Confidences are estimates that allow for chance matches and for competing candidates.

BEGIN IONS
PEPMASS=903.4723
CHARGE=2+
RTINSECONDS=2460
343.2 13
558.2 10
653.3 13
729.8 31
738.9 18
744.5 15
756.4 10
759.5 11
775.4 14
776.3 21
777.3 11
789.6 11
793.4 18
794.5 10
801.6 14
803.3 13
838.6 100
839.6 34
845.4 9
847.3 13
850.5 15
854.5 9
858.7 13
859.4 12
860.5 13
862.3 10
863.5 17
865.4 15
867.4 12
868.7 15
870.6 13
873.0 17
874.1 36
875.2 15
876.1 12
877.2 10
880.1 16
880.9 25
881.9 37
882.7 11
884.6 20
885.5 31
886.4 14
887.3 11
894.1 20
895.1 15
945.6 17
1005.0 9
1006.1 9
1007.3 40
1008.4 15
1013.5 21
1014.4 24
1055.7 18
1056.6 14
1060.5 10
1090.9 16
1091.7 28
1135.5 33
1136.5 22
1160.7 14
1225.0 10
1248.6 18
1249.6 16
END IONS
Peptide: LSEDIIKVDQGTASMAK (confident, 99%)
Mods: none; Precursor error: +3.3 ppm; Explained intensity: 28%; Bond coverage: 6 of 16; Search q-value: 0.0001; From protein: Isoform 2 of Inhibitor of nuclear factor kappa-B kinase-interacting protein (Ikbip, Q9DBZ1-2); Protein's organism: Mus musculus; Neutral mass: 1804.930 Da; Residues whose order the peaks leave open: L1-S2, D4-I5, V8-D9, Q10-K17
Marked peaks:
b5: 558.2
b6-H2O: 653.3
b14^2 or y14-H2O^2: 729.8
y14^2: 738.9
y8-H2O: 775.4
y8-NH3: 776.3
y8-NH3 iso1: 777.3
y8: 793.4
y8 iso1: 794.5
y15^2: 803.3
y10: 1007.3
y10 iso1: 1008.4
b9: 1013.5
y11: 1135.5
y11 iso1: 1136.5
y12: 1248.6
y12 iso1: 1249.6

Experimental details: Material from Mus musculus was analysed. Sample details: material: pulmonary artery smooth muscle cells; genotype: BMPR2 mutant, PERK conditional knockout; treatment: hypoxia. The proteins were cleaved with trypsin. Acquired on Orbitrap Fusion ETD. The fragment scans are low resolution (about ±0.5 m/z).